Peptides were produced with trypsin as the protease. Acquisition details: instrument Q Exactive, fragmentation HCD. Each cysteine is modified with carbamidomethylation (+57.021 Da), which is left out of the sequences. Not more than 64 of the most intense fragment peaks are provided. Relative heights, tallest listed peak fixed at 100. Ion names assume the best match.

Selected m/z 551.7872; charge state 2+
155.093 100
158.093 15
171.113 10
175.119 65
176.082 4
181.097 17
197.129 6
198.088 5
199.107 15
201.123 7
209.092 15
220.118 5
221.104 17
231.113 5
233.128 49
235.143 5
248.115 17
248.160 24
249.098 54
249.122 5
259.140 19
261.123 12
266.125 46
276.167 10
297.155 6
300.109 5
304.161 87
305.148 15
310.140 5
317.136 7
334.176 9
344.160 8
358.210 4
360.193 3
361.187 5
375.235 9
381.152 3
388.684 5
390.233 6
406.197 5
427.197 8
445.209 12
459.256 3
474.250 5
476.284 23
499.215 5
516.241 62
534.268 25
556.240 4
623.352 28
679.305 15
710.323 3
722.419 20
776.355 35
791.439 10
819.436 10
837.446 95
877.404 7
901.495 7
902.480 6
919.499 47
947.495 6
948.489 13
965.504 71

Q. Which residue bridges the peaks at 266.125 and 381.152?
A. A difference of 115.027 is observed; it matches serine (S) with formylation, residue mass 115.027.

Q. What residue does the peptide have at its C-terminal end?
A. R = arginine.

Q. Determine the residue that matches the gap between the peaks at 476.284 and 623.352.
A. The gap amounts to 147.068; the matching residue is phenylalanine (F) at residue mass 147.068.

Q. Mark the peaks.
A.
158.09 y1-NH3
175.12 y1
201.12 TV internal
231.11 FT-H2O internal
248.12 b2-H2O
249.10 b2-NH3
249.12 FT internal
259.14 y2-NH3
266.13 b2
276.17 y2
358.21 y3-NH3
375.24 y3
381.15 b3
459.26 y4-NH3
474.25 y8-H2O++
476.28 y4
623.35 y5
710.32 b6-H2O
722.42 y6
819.44 y7-H2O
837.45 y7
947.50 y8-H2O
965.50 y8

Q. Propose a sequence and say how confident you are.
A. HQS[+27.9949]VFTVTR
Conf.: 0.90

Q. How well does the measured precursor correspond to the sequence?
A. Calculation gives m/z 551.7856, hence an error of +2.8 ppm.

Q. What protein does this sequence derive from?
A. Complement C1q subcomponent subunit C (C1qc, Q02105), residues 119 to 127 (shared; other genes: 1).

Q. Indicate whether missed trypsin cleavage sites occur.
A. It has none.